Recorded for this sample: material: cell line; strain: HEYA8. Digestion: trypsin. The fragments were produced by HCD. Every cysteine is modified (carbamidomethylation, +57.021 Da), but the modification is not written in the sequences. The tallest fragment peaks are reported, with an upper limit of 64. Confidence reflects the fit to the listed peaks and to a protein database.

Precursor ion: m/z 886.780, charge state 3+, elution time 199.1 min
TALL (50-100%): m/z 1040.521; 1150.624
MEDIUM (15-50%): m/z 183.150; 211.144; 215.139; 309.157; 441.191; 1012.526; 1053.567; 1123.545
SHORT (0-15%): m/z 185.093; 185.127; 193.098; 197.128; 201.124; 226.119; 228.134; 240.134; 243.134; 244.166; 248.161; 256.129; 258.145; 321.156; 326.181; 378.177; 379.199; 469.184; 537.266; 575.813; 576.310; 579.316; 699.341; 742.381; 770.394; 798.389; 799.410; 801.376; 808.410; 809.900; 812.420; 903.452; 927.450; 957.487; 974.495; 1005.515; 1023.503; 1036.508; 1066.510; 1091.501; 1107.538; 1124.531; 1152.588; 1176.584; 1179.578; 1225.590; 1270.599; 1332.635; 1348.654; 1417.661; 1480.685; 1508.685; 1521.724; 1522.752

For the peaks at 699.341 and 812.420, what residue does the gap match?
gap=113.079; residue=leucine or isoleucine (L/I); residue mass=113.084

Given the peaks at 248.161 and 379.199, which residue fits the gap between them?
The gap is 131.038, which matches methionine (M), residue mass 131.040.

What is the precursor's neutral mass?
It comes to 2657.318 Da, via (m/z − 1.00728) × 3.

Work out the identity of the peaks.
248.161 is y2 +TK, 379.199 is y3 +M, 579.316 is y5 +SL, 742.381 is y6 +Y, 1053.567 is y9 +PTL, 1150.624 is y10 +P, 575.813 is y10++, 1521.724 is y13 +PNC, 809.900 is y14++ +P, 243.134 is b2 +IE, 699.341 is b6, 812.420 is b7 +L, 1040.521 is b9 +PM, 1348.654 is b12 +PPN, 1508.685 is b13 +C, 801.376 is y14-NH3++, 1023.503 is b9-NH3, 215.139 is a2, 1012.526 is a9, 183.150 is internal-LP-CO, 201.124 is internal-SL, 211.144 is internal-LP, 309.157 is internal-PPN, 469.184 is internal-PPNC, 576.310 is y10++ isotope

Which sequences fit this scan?
IENGERLPMPPNCPPTLYSLMTK
Confidence in the match: 99%

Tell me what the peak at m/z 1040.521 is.
What appears at m/z 1040.521 is b9, namely the first 9 residues (IENGERLPM), charge 1+.

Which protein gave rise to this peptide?
Focal adhesion kinase 1 (PTK2, Q05397), residues 635 to 657.

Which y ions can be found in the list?
y2, y3, y5, y6, y9, y10, y13 and y14.

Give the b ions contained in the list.
b2, b6, b7, b9, b12 and b13.